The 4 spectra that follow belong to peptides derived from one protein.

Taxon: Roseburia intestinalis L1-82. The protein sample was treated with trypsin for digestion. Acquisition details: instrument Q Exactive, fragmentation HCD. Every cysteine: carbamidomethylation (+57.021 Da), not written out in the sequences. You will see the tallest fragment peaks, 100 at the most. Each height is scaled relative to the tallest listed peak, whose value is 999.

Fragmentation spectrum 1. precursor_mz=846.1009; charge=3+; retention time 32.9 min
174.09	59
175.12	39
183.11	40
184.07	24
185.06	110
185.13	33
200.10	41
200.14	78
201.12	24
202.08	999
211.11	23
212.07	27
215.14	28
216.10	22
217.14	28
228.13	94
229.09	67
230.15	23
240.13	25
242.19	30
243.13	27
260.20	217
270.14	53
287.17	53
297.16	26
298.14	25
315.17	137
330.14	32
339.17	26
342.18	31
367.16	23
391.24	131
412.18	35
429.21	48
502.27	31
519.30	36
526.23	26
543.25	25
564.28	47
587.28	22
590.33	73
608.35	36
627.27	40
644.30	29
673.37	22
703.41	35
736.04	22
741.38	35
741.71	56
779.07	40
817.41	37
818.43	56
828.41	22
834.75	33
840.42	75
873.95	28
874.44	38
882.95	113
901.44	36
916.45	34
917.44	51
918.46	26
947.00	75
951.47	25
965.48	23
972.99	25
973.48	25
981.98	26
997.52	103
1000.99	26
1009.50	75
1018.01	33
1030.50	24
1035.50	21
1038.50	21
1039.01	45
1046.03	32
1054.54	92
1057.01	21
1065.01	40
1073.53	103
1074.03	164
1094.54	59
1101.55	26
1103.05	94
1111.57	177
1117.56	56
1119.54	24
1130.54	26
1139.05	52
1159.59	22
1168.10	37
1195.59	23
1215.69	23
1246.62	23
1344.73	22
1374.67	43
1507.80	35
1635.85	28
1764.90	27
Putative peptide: SNINNTKEQYELNRELAQMLK
Confidence: 99%
Ions assigned: b_2 202.08, y_2 260.20, y_18++ 1111.57, b_18++ iso1 1074.03, b_3 315.17, y_3 391.24, y_14++ 882.95, b_2-NH3 185.06, b_18++ 1073.53, y_16++ 997.52, internal-NI 228.13, y_18-NH3++ 1103.05, y_17++ 1054.54, internal-NI-CO 200.14, precursor-NH3+++ 840.42, y_15++ 947.00, b_17++ 1009.50, y_5 590.33, internal-NN 229.09, a_2 174.09, y_13++ 818.43, y_18+++ iso1 741.71, a_3 287.17, b_19++ 1139.05, b_15++ 917.44, b_4 429.21, internal-AQ 200.10, b_18-NH3++ 1065.01, y_19+++ 779.07, b_6-NH3 627.27, y_14-NH3++ 874.44, y_19++ 1168.10, y_4 519.30, y_10++ 608.35, b_8 901.44, b_4-NH3 412.18, y_6 703.41, y_18+++ 741.38, y_12 1507.80, internal-LA 185.13, y_17-NH3++ 1046.03, internal-NNT 330.14, y_4-NH3 502.27, internal-NIN 342.18, y_2-H2O 242.19, b_6 644.30, internal-EL-CO 215.14, y_14-H2O++ 873.95, y_13 1635.85, y_14 1764.90, internal-EL 243.13, b_19-NH3++ 1130.54, b_17-NH3++ 1000.99, b_5-NH3 526.23, b_3-H2O 297.16, b_5 543.25, b_3-NH3 298.14, b_2-H2O 184.07, y_10 1215.69, b_20++ 1195.59, internal-TK 230.15, internal-NT 216.10, y_19-NH3++ 1159.59, y_11 1344.73

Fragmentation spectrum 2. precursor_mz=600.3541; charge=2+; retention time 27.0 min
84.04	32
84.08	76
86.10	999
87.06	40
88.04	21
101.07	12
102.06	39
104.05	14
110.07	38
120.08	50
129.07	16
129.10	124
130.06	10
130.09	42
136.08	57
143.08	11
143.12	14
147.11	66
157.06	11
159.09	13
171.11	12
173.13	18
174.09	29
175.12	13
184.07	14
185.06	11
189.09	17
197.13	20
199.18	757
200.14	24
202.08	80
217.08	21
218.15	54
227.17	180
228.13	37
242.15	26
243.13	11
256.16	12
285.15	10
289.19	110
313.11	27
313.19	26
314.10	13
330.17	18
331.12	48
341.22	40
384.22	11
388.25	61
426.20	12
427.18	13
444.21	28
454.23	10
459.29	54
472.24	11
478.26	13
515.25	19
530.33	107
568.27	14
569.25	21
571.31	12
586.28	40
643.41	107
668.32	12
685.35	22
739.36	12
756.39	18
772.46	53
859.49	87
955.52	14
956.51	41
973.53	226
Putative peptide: LINSEIAAVAAK
Confidence: 99%
Ions assigned: L/I immonium 86.10, a_2 199.18, y_10 973.53, b_2 227.17, y_1-H2O 129.10, y_3 289.19, y_6 530.33, y_7 643.41, y_9 859.49, internal-NS 202.08, K-NH3 immonium 84.08, y_1 147.11, y_4 388.25, y_5 459.29, y_2 218.15, y_8 772.46, internal-NSE 331.12, y_1-NH3 130.09, y_10-NH3 956.51, N immonium 87.06, b_3 341.22, E immonium 102.06, internal-IN 228.13, E-H2O immonium 84.04, internal-NS-CO 174.09, internal-INSE 444.21, internal-NSE-H2O 313.11, internal-AAVA 313.19, internal-AAV 242.15, y_2-H2O 200.14, internal-SE 217.08, internal-SEI 330.17, internal-SE-CO 189.09, y_10-H2O 955.52, internal-NS-H2O 184.07, internal-AV-CO 143.12, y_10-H2O++ 478.26, internal-IAA 256.16, internal-AV 171.11, internal-AA 143.08, internal-EI 243.13

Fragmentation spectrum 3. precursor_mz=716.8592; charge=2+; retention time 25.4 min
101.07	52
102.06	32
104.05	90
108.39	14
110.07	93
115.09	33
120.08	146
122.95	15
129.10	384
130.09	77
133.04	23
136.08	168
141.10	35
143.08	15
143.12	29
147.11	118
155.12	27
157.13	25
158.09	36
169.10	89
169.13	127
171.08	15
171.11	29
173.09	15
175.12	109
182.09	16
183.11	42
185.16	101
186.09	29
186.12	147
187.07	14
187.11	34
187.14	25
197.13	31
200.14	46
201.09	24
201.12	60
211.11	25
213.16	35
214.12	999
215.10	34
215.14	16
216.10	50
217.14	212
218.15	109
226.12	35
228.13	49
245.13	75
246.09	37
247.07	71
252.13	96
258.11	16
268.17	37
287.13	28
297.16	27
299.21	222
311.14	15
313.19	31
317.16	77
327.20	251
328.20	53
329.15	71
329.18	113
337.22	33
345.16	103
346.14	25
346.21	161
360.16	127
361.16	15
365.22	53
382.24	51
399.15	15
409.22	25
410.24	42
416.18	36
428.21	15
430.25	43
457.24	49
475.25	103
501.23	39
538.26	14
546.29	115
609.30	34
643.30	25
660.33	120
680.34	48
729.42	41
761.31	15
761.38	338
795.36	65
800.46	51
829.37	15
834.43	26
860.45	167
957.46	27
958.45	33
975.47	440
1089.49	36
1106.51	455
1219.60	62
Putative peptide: GGVIMDVTNAEQAK
Confidence: 99%
Ions assigned: b_3 214.12, y_10 1106.51, y_9 975.47, y_1-H2O 129.10, y_7 761.38, b_4 327.20, a_4 299.21, internal-IM-CO 217.14, y_8 860.45, y_3 346.21, a_3 186.12, internal-IMD 360.16, y_6 660.33, y_1 147.11, y_5 546.29, y_3-NH3 329.18, y_2 218.15, y_4 475.25, internal-VI-CO 185.16, M immonium 104.05, y_1-NH3 130.09, internal-IM 245.13, internal-AEQ 329.15, internal-MD 247.07, y_11 1219.60, y_2-NH3 201.12, y_3-H2O 328.20, Q immonium 101.07, internal-TN 216.10, y_4-H2O 457.24, y_2-H2O 200.14, y_10-NH3 1089.49, internal-NA-CO 158.09, internal-TNAE 416.18, internal-VI 213.16, internal-DV 215.10, internal-DV-CO 187.11, y_9-NH3 958.45, E immonium 102.06, internal-NA 186.09, internal-TNA 287.13, y_9-H2O 957.46, internal-MDV 346.14, y_6-NH3 643.30, internal-AE 201.09, internal-EQ 258.11, internal-AE-CO 173.09, internal-AEQ-H2O 311.14

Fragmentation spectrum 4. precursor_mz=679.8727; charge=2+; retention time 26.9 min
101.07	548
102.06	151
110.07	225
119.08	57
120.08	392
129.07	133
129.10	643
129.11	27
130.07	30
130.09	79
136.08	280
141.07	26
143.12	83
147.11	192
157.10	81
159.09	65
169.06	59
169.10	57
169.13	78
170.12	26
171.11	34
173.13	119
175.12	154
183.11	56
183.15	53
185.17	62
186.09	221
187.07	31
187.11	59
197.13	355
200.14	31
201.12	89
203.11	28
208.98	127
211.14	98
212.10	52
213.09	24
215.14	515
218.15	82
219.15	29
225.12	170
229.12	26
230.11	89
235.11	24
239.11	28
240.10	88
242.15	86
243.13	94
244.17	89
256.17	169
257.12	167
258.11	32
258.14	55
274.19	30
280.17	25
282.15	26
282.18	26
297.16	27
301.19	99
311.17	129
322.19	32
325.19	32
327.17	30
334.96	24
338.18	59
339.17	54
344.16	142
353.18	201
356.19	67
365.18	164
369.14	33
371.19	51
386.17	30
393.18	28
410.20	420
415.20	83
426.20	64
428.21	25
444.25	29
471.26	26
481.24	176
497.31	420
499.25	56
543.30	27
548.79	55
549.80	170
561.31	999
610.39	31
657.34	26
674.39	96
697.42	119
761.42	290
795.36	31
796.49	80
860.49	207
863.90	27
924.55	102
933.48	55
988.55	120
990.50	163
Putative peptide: EIQGAVSIPVM[+15.9949]AK
Confidence: 99%
Ions assigned: y_5 561.31, y_1-H2O 129.10, Q immonium 101.07, a_2 215.14, b_4-H2O 410.20, y_7 761.42, y_8 860.49, b_3-H2O 353.18, y_1 147.11, b_5-H2O 481.24, b_2-H2O 225.12, y_11-H2O++ 549.80, internal-QGA 257.12, y_3 365.18, a_1 102.06, internal-PVM[+15.9949] 344.16, y_10 988.55, y_7-CH4SO 697.42, y_10-CH4SO 924.55, y_3-CH4SO 301.19, y_6 674.39, b_2 243.13, y_2-NH3 201.12, internal-PVM[+15.9949]A 415.20, y_2 218.15, y_8-CH4SO 796.49, y_1-NH3 130.09, internal-QGAV 356.19, b_5 499.25, internal-AVS 258.14, b_3 371.19, y_2-H2O 200.14, y_6-CH4SO 610.39, a_5 471.26, b_4 428.21
Further peaks fit a co-eluting peptide: VGVIGAGTMGQGIAK/2 at m/z 679.88, with b_2 157.10, b_3 256.17, b_6 497.31, y_10 933.48, y_11 990.50

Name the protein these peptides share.
Pyridoxal 5'-phosphate synthase subunit PdxS (pdxS, C7GBJ9).

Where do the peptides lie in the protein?
SNINNTKEQYELNRELAQMLK (2-22), GGVIMDVTNAEQAK (23-36), EIQGAVSIPVMAK (73-85), LINSEIAAVAAK (170-181).

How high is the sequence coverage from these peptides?
The coverage comes to 60 of 296 residues, or 20%.